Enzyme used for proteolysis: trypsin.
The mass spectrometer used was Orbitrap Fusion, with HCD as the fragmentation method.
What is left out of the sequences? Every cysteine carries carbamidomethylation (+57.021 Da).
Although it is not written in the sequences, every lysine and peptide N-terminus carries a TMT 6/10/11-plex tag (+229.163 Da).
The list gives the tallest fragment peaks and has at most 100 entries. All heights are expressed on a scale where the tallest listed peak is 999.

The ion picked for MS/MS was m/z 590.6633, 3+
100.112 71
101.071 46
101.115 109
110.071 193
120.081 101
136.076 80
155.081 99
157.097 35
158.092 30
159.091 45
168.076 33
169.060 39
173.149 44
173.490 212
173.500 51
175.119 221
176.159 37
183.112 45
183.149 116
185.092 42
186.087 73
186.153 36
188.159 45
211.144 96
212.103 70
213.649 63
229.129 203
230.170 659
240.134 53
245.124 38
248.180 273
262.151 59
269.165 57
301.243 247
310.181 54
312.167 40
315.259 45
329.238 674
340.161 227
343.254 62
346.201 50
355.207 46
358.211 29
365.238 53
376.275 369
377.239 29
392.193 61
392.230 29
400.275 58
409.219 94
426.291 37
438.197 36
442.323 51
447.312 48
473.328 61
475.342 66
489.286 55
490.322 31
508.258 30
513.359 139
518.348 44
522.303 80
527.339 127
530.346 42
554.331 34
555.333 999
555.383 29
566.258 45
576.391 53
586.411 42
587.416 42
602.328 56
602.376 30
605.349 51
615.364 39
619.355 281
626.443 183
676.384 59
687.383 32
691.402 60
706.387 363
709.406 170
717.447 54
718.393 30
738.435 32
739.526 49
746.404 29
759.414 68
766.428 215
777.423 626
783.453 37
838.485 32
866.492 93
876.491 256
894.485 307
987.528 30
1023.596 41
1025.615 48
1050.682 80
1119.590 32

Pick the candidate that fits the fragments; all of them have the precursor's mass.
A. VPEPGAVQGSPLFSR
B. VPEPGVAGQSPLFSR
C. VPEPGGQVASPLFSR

C, sequence VPEPGGQVASPLFSR. Matched ions (b and y): 11 for A, 11 for B and 15 for C.

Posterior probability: 99%
Peaks accounted for: 175.119 = y1, 262.151 = y2, 409.219 = y3, 522.303 = y4, 619.355 = y5, 310.181 = y5++, 706.387 = y6, 777.423 = y7, 876.491 = y8, 329.238 = b1, 426.291 = b2, 555.333 = b3, 709.406 = b5, 766.428 = b6, 894.485 = b7, 158.092 = y1-NH3, 245.124 = y2-NH3, 392.193 = y3-NH3, 602.328 = y5-NH3, 759.414 = y7-H2O, 987.528 = y9-NH3, 691.402 = b5-H2O, 301.243 = a1, 527.339 = a3, 738.435 = a6, 866.492 = a7, 155.081 = PG internal, 157.097 = SP-CO internal, 183.149 = PL-CO internal, 185.092 = SP internal, 186.087 = GQ internal, 211.144 = PL internal, 212.103 = PGG internal, 340.161 = PGGQ internal, 358.211 = PLF internal, 438.197 = PEPGG internal, 566.258 = PEPGGQ internal, 101.071 = Imm-Q, 120.081 = Imm-F, 230.170 = cleaved tag